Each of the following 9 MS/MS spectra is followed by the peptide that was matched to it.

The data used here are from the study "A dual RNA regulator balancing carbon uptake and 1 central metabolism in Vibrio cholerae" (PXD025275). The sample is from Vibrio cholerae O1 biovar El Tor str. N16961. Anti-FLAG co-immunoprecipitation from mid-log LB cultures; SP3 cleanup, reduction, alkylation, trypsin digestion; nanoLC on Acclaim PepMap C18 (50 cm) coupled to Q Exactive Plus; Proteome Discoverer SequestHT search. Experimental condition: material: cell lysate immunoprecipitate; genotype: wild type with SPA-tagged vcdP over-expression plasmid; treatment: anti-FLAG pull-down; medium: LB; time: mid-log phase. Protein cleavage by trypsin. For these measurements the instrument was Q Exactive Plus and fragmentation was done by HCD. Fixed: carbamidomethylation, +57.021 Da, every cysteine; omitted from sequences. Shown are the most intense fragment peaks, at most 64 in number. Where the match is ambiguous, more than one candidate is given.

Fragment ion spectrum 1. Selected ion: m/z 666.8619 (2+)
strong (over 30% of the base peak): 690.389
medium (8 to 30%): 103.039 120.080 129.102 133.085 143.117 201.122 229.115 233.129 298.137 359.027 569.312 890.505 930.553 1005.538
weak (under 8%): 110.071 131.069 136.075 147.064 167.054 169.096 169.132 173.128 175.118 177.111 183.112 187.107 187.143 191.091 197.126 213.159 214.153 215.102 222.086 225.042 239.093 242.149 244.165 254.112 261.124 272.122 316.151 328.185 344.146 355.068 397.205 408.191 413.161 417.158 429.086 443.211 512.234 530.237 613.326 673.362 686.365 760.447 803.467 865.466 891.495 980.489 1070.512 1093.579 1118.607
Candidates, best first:
  VDIDSIPSFIAR	firm, 99%
Monoisotopic mass: 1331.7085 Da; Precursor mass error: +0.5 ppm; From protein: L-serine dehydratase (VC_1300, Q9KSF6); Position in protein: 78-89; Protein's organism: Vibrio cholerae
Peak labels:
120.080	immonium F
173.128	internal-SI-CO
175.118	y1
183.112	internal-SI-H2O
187.107	a2
201.122	internal-SI
215.102	b2
229.115	internal-DI
298.137	internal-IDS-H2O
316.151	internal-IDS
328.185	b3
344.146	internal-DID
443.211	b4
512.234	b5-H2O
530.237	b5
673.362	y6-NH3
690.389	y6
803.467	y7
890.505	y8
1005.538	y9
1118.607	y10

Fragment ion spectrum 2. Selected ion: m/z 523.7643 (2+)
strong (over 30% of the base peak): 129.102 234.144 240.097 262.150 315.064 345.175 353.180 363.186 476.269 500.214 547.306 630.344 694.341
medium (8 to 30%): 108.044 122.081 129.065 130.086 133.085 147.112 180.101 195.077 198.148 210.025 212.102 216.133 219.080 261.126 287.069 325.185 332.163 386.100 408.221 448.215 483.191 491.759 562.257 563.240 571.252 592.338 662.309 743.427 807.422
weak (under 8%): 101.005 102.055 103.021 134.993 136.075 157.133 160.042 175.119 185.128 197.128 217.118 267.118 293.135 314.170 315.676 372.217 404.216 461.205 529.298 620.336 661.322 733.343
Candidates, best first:
  [Gln->pyro-Glu]-QQLM[Oxidation]AIESK	firm, 99%
Monoisotopic mass: 1045.5114 Da; Precursor mass error: +2.5 ppm; From protein: Phosphate transport regulator (VC_2441, Q9KPD1); Position in protein: 183-191; Protein's organism: Vibrio cholerae
Peak labels:
102.055	immonium E
129.102	y1-H2O
130.086	y1-NH3
147.112	y1
157.133	internal-AI-CO
185.128	internal-AI
212.102	a2
216.133	y2-H2O
217.118	y2-NH3
219.080	internal-M[Oxidation]A
234.144	y2
240.097	b2
261.126	internal-LM[Oxidation]
314.170	internal-AIE
325.185	a3
332.163	internal-LM[Oxidation]A
345.175	y3-H2O
353.180	b3
363.186	y3
372.217	y7-CH4SO++
404.216	y7++
461.205	internal-M[Oxidation]AIE
476.269	y4
483.191	b4-NH3
491.759	parent-CH4SO++
500.214	b4
529.298	y5-H2O
547.306	y5
571.252	b5
620.336	b6-CH4SO
630.344	y6-CH4SO
694.341	y6
743.427	y7-CH4SO
807.422	y7

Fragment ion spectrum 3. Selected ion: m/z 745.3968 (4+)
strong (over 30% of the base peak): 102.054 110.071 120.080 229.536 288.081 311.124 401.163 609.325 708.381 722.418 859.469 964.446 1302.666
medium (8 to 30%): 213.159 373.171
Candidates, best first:
  DGDLVILSHVSAGAEVIADGSIHIYGTLR	good, 90%
Monoisotopic mass: 2977.5509 Da; Precursor mass error: +2.4 ppm; From protein: Probable septum site-determining protein MinC (minC, Q9KQN9); Position in protein: 130-158; Protein's organism: Vibrio cholerae
Peak labels:
102.054	immonium E
110.071	immonium H
213.159	internal-LV
288.081	b3
373.171	a4
401.163	b4
609.325	y5
708.381	y13++
722.418	y6
859.469	y7
1302.666	y12

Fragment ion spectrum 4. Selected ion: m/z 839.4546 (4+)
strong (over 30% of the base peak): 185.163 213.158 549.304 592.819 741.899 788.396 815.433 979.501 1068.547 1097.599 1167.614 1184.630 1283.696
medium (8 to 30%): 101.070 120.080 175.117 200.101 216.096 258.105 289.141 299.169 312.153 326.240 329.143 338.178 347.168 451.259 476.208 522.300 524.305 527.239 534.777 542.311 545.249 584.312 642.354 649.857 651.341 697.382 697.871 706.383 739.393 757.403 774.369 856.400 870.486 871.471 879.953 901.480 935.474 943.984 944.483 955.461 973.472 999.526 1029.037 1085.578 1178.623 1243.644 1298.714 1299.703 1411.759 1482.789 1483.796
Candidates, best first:
  VILSESQIESVIVAQEFAQVSPVLHEALYR	firm, 99%
Monoisotopic mass: 3353.7871 Da; Precursor mass error: +0.7 ppm; From protein: D-ribose pyranase (rbsD, Q9KN38); Position in protein: 57-86; Protein's organism: Vibrio cholerae
Peak labels:
101.070	immonium Q
120.080	immonium F
175.117	y1
185.163	a2
200.101	internal-AQ
213.158	b2
216.096	internal-SQ
258.105	internal-QE
299.169	internal-VAQ
326.240	b3
329.143	internal-AQE
338.178	y2
347.168	internal-FAQ
451.259	y3
476.208	internal-AQEF
522.300	y4
524.305	b5-H2O
542.311	b5
549.304	y9++
584.312	y10-NH3++
592.819	y10++
642.354	y11++
651.341	y5
697.382	y12-H2O++
697.871	y12-NH3++
706.383	y12++
739.393	b7-H2O
741.899	y13++
757.403	b7
788.396	y6
815.433	y14++
870.486	b8
879.953	y15++
901.480	y7
935.474	y16-NH3++
943.984	y16++
944.483	y16++ iso1
979.501	y17++
999.526	b9
1029.037	y18++
1068.547	b10-H2O
1085.578	y19++
1097.599	y9
1167.614	b11-H2O
1178.623	y21++
1184.630	y10
1283.696	y11
1298.714	b12
1411.759	y12
1482.789	y13
1483.796	y13 iso1

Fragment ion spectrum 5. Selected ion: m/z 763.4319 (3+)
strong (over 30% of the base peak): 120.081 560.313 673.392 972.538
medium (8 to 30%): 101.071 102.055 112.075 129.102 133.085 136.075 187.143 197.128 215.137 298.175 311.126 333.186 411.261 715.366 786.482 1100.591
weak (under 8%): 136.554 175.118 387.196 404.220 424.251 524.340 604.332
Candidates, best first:
  TLTILFGSELIQGEILGVASAR	good, 90%
Monoisotopic mass: 2287.2787 Da; Precursor mass error: -2.1 ppm; From protein: Glycine--tRNA ligase beta subunit (glyS, Q9KVW8); Position in protein: 162-183; Protein's organism: Vibrio cholerae
Peak labels:
101.071	immonium Q
102.055	immonium E
120.081	immonium F
175.118	y1
187.143	a2
197.128	b2-H2O
215.137	b2
298.175	b3-H2O
333.186	y3
387.196	y4-NH3
404.220	y4
411.261	b4-H2O
524.340	b5-H2O
560.313	y6
673.392	y7
786.482	y8
972.538	y10
1100.591	y11

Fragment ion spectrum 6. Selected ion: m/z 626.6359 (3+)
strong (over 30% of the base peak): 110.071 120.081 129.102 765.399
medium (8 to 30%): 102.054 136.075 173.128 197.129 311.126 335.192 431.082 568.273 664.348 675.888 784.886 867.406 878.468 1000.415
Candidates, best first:
  TSEHIDTESITDTISTK	good, 90%
Monoisotopic mass: 1876.8902 Da; Precursor mass error: -2.3 ppm; From protein: Penicillin-binding protein activator LpoB (VC_1894, Q9KQV4); Position in protein: 79-95; Protein's organism: Vibrio cholerae
Peak labels:
102.054	immonium E
110.071	immonium H
129.102	y1-H2O
335.192	y3
568.273	b5
664.348	y6
765.399	y7
878.468	y8
1000.415	b9

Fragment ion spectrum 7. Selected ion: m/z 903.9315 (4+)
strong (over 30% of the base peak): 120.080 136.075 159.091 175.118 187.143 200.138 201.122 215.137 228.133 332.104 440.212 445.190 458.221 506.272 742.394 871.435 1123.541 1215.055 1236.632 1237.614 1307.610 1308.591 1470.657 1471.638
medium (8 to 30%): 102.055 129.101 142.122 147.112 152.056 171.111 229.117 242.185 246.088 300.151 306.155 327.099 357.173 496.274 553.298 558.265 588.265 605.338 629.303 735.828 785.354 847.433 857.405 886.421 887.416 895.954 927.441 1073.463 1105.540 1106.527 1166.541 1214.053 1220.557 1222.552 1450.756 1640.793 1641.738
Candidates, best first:
  ITDDLSQYHLPM[Oxidation]GSAVEVAVYSDSFEHVSIMR	good, 90%
Monoisotopic mass: 3611.6912 Da; Precursor mass error: +1.6 ppm; From protein: Multidrug resistance protein MdtA-like barrel-sandwich hybrid domain-containing protein (VC_A0047, Q9KNB8); Position in protein: 328-359; Protein's organism: Vibrio cholerae
Peak labels:
102.055	immonium E
120.080	immonium F
136.075	immonium Y
171.111	internal-AV
175.118	y1
187.143	a2
201.122	internal-LS
215.137	b2
229.117	internal-DL
300.151	internal-AVE
306.155	y2
332.104	internal-TDD
445.190	b4
506.272	y4
558.265	b5
605.338	y5
735.828	y12++
742.394	y6
785.354	y13++
871.435	y7
1073.463	b9
1105.540	y9
1214.053	y22++
1220.557	y10
1307.610	y11
1470.657	y12
1640.793	y14

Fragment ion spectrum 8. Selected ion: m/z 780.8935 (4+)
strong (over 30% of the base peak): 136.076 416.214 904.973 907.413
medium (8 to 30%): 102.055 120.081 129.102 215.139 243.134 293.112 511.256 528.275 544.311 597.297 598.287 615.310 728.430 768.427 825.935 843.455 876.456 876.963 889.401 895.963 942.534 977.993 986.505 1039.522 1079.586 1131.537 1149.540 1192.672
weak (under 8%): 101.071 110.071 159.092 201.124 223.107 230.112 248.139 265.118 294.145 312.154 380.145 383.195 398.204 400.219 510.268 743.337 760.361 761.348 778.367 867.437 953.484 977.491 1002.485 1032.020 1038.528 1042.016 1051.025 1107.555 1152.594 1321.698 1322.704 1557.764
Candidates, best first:
  QTVAQSYELEYGTDTLEIHVDAIKPGDK	firm, 99%
Monoisotopic mass: 3119.5299 Da; Precursor mass error: +4.8 ppm; From protein: Adenine phosphoribosyltransferase (apt, Q9KT52); Position in protein: 92-119; Protein's organism: Vibrio cholerae
Peak labels:
101.071	a1
102.055	immonium E
110.071	immonium H
129.102	y1-H2O
136.076	immonium Y
201.124	internal-TV
215.139	internal-TL
230.112	b2
243.134	internal-EL
265.118	internal-YE-CO
293.112	internal-YE
312.154	b3-NH3
380.145	internal-SYE
383.195	b4-NH3
398.204	y4-H2O
400.219	b4
416.214	y4
510.268	b5-H2O
511.256	b5-NH3
528.275	b5
544.311	y5
597.297	b6-H2O
598.287	b6-NH3
615.310	b6
728.430	y7
760.361	b7-H2O
761.348	b7-NH3
768.427	y14++
778.367	b7
825.935	y15++
843.455	y8
876.456	y16++
876.963	y16++ iso1
889.401	b8-H2O
895.963	y17-H2O++
904.973	y17++
907.413	b8
942.534	y9
977.491	y18-H2O++
977.993	y18-NH3++
986.505	y18++
1002.485	b9-H2O
1042.016	y19-H2O++
1051.025	y19++
1079.586	y10
1107.555	y20++
1131.537	b10-H2O
1149.540	b10
1192.672	y11
1321.698	y12
1322.704	y12 iso1

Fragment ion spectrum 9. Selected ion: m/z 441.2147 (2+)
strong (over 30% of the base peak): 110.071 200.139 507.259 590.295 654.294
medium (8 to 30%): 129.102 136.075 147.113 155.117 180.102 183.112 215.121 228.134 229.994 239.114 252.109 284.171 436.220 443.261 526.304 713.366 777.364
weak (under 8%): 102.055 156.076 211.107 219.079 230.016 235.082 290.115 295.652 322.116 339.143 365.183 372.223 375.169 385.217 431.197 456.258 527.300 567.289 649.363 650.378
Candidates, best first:
  NLM[Oxidation]AAM[Oxidation]AK	firm, 99%
Monoisotopic mass: 880.4147 Da; Precursor mass error: +0.2 ppm; From protein: Sec translocon accessory complex subunit YajC (VC_0742, Q9KTY8); Position in protein: 50-57; Protein's organism: Vibrio cholerae
Peak labels:
129.102	y1-H2O
147.113	y1
200.139	a2
211.107	b2-NH3
228.134	b2
290.115	internal-M[Oxidation]AA
365.183	y3
372.223	y4-CH4SO
375.169	b3
436.220	y4
443.261	y5-CH4SO
507.259	y5
590.295	y6-CH4SO
654.294	y6